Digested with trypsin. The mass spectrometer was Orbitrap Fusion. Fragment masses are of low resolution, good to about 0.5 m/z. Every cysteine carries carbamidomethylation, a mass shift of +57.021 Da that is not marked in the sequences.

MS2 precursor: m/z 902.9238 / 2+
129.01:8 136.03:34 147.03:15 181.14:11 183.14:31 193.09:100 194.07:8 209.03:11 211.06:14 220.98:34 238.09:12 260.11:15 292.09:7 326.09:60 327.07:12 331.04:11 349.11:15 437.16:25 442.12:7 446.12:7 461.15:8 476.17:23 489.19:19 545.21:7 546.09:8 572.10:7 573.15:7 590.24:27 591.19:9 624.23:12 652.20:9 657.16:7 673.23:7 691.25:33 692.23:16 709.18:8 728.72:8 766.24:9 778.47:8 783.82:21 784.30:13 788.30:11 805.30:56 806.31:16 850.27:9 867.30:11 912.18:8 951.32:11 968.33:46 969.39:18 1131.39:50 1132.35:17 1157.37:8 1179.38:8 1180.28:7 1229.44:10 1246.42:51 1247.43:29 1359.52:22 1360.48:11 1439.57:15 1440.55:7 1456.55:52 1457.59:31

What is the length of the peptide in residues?
Peptide length = 15 residues.

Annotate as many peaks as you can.
129.01  y1-H2O+
136.03  imm(Y)
147.03  y1+
193.09  a2+
220.98  b2+
260.11  y2+
331.04  b3-H2O+
349.11  b3+
446.12  b4+
476.17  y4+
572.10  y5-H2O+
573.15  y5-NH3+
590.24  y5+
591.19  y5+ iso1
657.16  b6-NH3+
673.23  y6-H2O+
691.25  y6+
692.23  y6+ iso1
728.72  y12++
783.82  y13-H2O++
788.30  y7-NH3+
805.30  y7+
806.31  y7+ iso1
951.32  y8-NH3+
968.33  y8+
969.39  y8+ iso1
1131.39  y9+
1132.35  y9+ iso1
1229.44  y10-NH3+
1246.42  y10+
1247.43  y10+ iso1
1359.52  y11+
1360.48  y11+ iso1
1439.57  y12-NH3+
1440.55  y12-NH3+ iso1
1456.55  y12+
1457.59  y12+ iso1

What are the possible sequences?
1. GYQPLDYYNTNSELK (firm)

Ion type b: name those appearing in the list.
b2, b3 and b4.

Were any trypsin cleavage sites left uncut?
None present.

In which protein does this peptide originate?
Alpha-1,4 glucan phosphorylase (Tery_3694, Q10YB9), residues 726 to 740.